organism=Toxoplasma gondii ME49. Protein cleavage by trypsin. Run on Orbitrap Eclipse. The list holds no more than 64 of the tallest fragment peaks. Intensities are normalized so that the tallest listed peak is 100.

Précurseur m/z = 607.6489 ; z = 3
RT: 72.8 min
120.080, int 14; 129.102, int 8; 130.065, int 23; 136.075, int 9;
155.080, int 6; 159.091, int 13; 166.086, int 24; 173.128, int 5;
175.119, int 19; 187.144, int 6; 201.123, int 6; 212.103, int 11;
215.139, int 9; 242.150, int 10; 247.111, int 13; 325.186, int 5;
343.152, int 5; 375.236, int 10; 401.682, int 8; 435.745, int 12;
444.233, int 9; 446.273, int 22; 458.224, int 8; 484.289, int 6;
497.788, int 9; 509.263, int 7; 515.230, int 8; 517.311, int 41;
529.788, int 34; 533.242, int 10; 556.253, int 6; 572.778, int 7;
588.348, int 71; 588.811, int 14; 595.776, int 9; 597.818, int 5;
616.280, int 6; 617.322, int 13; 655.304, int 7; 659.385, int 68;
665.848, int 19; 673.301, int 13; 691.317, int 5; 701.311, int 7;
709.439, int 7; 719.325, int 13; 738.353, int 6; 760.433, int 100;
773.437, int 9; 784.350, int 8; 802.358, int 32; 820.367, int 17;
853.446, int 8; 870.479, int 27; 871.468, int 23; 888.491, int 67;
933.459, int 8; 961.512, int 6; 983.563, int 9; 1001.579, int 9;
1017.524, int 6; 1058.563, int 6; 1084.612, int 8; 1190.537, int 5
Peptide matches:
* VM(+15.99)TGGAWTLQTAAAATVR, probability 99%
Theoretical neutral mass: 1819.9251 Da; Matched intensity: 64%; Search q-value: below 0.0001; From protein: Ribosomal protein RPL37A (RPL37A, A0A125YTT4); Taxon: Toxoplasma gondii
Fragment matches: immonium W at 159.091, int(TV-CO) at 173.128, y1 at 175.119, int(TL-CO) at 187.144, int(TV) at 201.123, int(TL) at 215.139, int(LQ) at 242.150, b2 at 247.111, y3 at 375.236, y9-H2O²⁺ at 435.745, y4 at 446.273, b6-H2O at 515.230, y5 at 517.311, b6 at 533.242, y6 at 588.348, y7 at 659.385, b7-H2O at 701.311, b7 at 719.325, y8 at 760.433, b8-H2O at 802.358, b8 at 820.367, y9-H2O at 870.479, y9-NH3 at 871.468, y9 at 888.491, b9 at 933.459, y10-H2O at 983.563, y10 at 1001.579, y11-H2O at 1084.612